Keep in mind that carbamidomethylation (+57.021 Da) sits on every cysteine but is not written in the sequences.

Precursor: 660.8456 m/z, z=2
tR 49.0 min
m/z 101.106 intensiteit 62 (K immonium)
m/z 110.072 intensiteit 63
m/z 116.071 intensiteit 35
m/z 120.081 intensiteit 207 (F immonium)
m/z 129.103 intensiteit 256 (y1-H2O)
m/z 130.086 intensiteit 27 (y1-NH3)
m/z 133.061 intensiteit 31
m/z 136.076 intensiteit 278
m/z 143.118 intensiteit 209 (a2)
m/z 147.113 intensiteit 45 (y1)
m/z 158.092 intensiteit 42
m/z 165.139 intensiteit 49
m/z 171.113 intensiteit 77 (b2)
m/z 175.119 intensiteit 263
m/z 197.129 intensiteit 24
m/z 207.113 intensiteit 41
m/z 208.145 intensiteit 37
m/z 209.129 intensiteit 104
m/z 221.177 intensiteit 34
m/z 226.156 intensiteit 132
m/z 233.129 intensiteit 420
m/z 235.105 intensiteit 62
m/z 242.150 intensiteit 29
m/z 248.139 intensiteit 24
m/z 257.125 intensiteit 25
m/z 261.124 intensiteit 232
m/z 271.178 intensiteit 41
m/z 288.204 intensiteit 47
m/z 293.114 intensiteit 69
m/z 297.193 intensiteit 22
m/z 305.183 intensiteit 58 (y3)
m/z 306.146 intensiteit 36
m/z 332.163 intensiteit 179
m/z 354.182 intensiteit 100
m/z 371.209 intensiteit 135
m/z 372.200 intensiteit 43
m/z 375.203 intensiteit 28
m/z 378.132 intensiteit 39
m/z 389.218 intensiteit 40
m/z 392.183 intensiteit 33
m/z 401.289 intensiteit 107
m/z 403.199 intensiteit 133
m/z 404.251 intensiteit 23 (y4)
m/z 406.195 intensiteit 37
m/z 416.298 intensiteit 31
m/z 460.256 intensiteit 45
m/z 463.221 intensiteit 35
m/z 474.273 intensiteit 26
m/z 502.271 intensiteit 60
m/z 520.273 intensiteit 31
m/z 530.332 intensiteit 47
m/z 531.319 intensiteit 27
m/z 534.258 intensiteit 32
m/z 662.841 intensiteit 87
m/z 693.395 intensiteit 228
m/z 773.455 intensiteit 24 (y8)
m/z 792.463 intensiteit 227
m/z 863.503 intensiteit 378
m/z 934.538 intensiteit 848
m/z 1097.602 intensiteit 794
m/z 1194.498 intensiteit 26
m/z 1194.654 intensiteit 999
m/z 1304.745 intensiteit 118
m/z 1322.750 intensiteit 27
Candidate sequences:
- AVDDFIAANVSAK (prob. 90%)
Mods: none
Measured neutral mass: 1319.677 Da

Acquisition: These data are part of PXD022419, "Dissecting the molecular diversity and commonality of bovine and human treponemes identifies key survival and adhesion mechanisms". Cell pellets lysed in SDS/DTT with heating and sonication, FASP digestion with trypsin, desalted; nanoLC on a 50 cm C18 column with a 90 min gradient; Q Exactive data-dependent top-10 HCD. Conditions of this sample: material: cell pellet. The peptides result from digestion with trypsin. Measured on Q Exactive.